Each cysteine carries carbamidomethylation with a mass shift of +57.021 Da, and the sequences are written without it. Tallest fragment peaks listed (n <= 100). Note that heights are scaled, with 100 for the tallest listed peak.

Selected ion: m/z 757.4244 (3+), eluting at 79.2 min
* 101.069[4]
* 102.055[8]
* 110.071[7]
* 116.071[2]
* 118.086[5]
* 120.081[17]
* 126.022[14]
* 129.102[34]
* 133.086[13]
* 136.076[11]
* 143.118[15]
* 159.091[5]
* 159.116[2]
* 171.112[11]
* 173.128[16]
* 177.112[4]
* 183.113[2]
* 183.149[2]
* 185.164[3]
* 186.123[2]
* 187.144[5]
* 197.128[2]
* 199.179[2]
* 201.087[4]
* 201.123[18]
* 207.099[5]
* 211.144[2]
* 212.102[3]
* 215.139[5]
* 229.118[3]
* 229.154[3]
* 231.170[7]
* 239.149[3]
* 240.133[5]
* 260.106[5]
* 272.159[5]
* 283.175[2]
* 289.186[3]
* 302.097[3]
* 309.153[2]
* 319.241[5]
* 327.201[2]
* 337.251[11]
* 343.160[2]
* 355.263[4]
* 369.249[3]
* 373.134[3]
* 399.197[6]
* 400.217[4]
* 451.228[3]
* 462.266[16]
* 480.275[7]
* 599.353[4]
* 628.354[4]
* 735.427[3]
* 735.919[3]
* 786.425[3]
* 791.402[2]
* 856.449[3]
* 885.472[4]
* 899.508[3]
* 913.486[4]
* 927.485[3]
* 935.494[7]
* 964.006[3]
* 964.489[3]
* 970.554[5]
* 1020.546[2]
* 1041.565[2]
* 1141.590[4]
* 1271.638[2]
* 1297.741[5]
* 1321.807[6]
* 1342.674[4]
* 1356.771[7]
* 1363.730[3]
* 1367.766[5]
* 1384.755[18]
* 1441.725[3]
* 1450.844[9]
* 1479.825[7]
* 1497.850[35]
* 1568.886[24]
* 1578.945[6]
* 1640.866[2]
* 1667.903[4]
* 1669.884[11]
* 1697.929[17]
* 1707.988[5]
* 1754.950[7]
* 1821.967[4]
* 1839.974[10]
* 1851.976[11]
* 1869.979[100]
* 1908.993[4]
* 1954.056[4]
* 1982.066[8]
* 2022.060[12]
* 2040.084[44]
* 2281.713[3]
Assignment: SIAQKAGTIVRCVIAEGDLGIV, firm, 99%
Mods: only the fixed ones; Calculated mass: 2269.2464 Da; Bonds covered: 11 of 21; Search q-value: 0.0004; Protein: 3'(2'),5'-bisphosphate nucleotidase 1 (Bpnt1, Q9Z0S1); Residues: 17-38; Organism: Mus musculus; Neutral mass: 2269.251 Da; Order not fixed by the main ion series: S1-I2, K5-A6, G7-I14, L19-G20
Identified fragments: 118.086 -> y1; 231.170 -> y2; 201.123 -> b2; 272.159 -> b3; 400.217 -> b4; 599.353 -> b6; 1497.850 -> b14; 1568.886 -> b15; 1697.929 -> b16; 1754.950 -> b17; 1869.979 -> b18; 935.494 -> b18²⁺; 2040.084 -> b20; 1020.546 -> b20²⁺; 1982.066 -> y19-NH3; 183.113 -> b2-H2O; 1851.976 -> b18-H2O; 2022.060 -> b20-H2O; 173.128 -> a2; 143.118 -> int(LG-CO); 171.112 -> int(LG); 187.144 -> int(TI-CO); 197.128 -> int(TI-H2O); 201.087 -> int(AE); 215.139 -> int(TI); 229.118 -> int(DL); 260.106 -> int(CV); 302.097 -> int(EGD); 343.160 -> int(GDLG); 373.134 -> int(AEGD); 102.055 -> immonium E

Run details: Organism: Mus musculus. The peptides went into the measurement without being digested by a protease. These spectra were measured on Q Exactive.